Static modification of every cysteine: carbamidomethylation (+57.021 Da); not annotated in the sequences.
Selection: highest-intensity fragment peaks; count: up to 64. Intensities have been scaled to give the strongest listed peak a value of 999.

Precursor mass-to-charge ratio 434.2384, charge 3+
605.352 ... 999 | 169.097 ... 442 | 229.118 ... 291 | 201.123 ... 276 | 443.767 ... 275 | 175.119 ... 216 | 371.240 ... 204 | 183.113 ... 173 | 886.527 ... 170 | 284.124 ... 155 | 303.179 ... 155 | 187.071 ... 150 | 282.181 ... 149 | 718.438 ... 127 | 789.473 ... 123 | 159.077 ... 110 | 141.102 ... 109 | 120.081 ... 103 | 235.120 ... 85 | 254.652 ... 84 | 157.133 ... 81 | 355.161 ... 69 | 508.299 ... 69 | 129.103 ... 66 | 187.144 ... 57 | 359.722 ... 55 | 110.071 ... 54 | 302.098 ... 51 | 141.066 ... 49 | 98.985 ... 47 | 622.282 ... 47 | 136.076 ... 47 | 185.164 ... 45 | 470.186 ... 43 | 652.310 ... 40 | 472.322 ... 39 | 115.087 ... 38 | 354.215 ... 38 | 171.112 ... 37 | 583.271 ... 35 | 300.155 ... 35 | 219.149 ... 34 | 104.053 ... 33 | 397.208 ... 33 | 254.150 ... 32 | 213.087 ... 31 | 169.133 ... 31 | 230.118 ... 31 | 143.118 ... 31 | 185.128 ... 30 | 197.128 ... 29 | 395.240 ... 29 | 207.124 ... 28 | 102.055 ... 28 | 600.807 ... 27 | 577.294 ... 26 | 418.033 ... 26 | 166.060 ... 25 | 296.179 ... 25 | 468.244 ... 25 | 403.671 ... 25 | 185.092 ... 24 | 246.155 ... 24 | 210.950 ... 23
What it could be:
#1 LDADPALPHPVR [99%]
PTMs: none
Precursor error: -0.1 ppm
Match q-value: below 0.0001
Protein: Endonuclease NucS (nucS, Q0RDC6)
Organism: Frankia alni
Observed mass: 1299.693 Da
Residues the ladder does not order: L1-D2, P10-V11
Assignments: 175.119 -> y(1)+; 371.240 -> y(3)+; 508.299 -> y(4)+; 254.652 -> y(4)++; 605.352 -> y(5)+; 303.179 -> y(5)++; 718.438 -> y(6)+; 359.722 -> y(6)++; 789.473 -> y(7)+; 395.240 -> y(7)++; 886.527 -> y(8)+; 443.767 -> y(8)++; 229.118 -> b(2)+; 300.155 -> b(3)+; 583.271 -> b(6)+; 354.215 -> y(3)-NH3+; 201.123 -> a(2)+; 141.102 -> internal-PA-CO; 157.133 -> internal-AL-CO; 159.077 -> internal-DA-CO; 169.097 -> internal-PA; 169.133 -> internal-PV-CO; 185.092 -> internal-DP-CO; 185.128 -> internal-AL; 187.071 -> internal-DA; 197.128 -> internal-PV; 207.124 -> internal-PH-CO; 213.087 -> internal-DP; 235.120 -> internal-PH; 282.181 -> internal-PAL; 284.124 -> internal-ADP; 302.098 -> internal-DAD; 355.161 -> internal-ADPA; 397.208 -> internal-DPAL; 110.071 -> imm. H

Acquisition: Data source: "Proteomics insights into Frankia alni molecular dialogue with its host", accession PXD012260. The sample under study is from Frankia alni ACN14a. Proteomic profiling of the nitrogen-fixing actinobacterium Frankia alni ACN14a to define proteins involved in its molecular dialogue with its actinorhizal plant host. Sample conditions: strain: ACN14a. Cleavage enzyme: trypsin. The data come from Q Exactive.